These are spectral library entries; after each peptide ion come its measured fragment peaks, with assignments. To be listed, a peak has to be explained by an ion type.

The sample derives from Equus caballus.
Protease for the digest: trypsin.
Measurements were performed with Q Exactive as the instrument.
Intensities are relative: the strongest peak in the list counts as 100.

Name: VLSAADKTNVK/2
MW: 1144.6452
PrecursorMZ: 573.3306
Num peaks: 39
115.087 2 internal-AA-CO
129.102 24 y(1)-H2O
130.086 12 y(1)-NH3
131.082 15 internal-SA-CO
143.082 3 internal-AA
147.113 17 y(1)
159.077 16 internal-SA
173.129 4 internal-LS-CO
183.113 4 internal-LS-H2O
185.165 100 a(2)
201.124 5 internal-LS
213.160 30 b(2)
216.098 6 internal-TN
230.114 5 internal-SAA
244.129 7 internal-DK
246.181 6 y(2)
254.150 3 internal-LSA-H2O
272.161 2 internal-LSA
282.181 7 b(3)-H2O
300.192 6 b(3)
315.166 6 internal-ADK
343.198 4 b(7)++
345.141 6 internal-SAAD
360.224 7 y(3)
386.204 1 internal-AADK
443.261 4 y(4)-H2O
459.221 2 internal-DKTN
461.272 15 y(4)
571.358 2 y(5)-H2O
589.367 13 y(5)
704.394 13 y(6)
775.431 23 y(7)
846.468 18 y(8)
900.475 2 b(9)
915.489 2 y(9)-H2O
916.478 4 y(9)-NH3
933.500 53 y(9)
1028.575 1 y(10)-H2O
1046.584 10 y(10)
Posterior probability: 0.99

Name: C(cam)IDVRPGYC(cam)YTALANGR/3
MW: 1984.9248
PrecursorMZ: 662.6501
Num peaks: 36
112.087 8 imm R-NH3
127.087 10 internal-PG-CO
133.043 49 a(1)
136.076 52 imm Y
145.097 8 internal-TA-CO
155.082 15 internal-PG
157.133 7 internal-AL-CO
158.092 9 y(1)-NH3
173.092 6 internal-TA
175.119 17 y(1)
185.128 6 internal-AL
232.140 6 y(2)
246.127 100 a(2)
256.177 4 internal-VR
274.122 9 b(2)
299.172 4 internal-LAN
318.144 6 internal-PGY
329.157 6 y(3)-NH3
346.183 8 y(3)
371.204 7 internal-DVR
389.150 10 b(3)
400.194 4 y(4)-NH3
417.221 26 y(4)
530.305 19 y(5)
601.342 28 y(6)
644.318 6 b(5)
702.388 25 y(7)
865.453 10 y(8)
961.456 4 b(8)
1025.476 5 y(9)
1121.484 4 b(9)
1342.622 9 y(12)
1481.695 4 y(13)-NH3
1498.717 5 y(13)
1597.790 29 y(14)
1712.818 32 y(15)
Posterior probability: 0.99

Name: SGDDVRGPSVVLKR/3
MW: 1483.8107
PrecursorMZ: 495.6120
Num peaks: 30
112.087 10 imm R-NH3
117.066 50 a(2)
127.050 6 b(2)-H2O
127.087 17 internal-GP-CO
145.061 55 b(2)
155.082 31 internal-GP
175.119 100 y(1)
187.108 6 internal-SV
258.187 8 y(4)++
260.088 12 b(3)
286.188 7 y(2)-NH3
303.214 10 y(2)
399.272 5 y(3)-NH3
416.298 32 y(3)
515.367 28 y(4)
614.433 6 y(5)
687.305 5 b(7)
701.466 11 y(6)
798.519 6 y(7)
853.383 9 b(9)-H2O
855.538 15 y(8)
871.386 10 b(9)
942.460 7 a(10)
970.455 5 b(10)
1011.641 9 y(9)
1110.711 86 y(10)
1225.737 29 y(11)
1340.764 24 y(12)
1379.775 5 y(13)-H2O
1397.786 40 y(13)
Posterior probability: 0.99

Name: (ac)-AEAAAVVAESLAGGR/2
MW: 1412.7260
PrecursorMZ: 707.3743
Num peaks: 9
243.098 48 b(2)
289.163 23 y(3)
314.135 91 b(3)
385.173 100 b(4)
456.210 39 b(5)
760.396 33 y(8)
859.465 56 y(9)
958.531 25 y(10)
1029.565 23 y(11)
Posterior probability: 0.99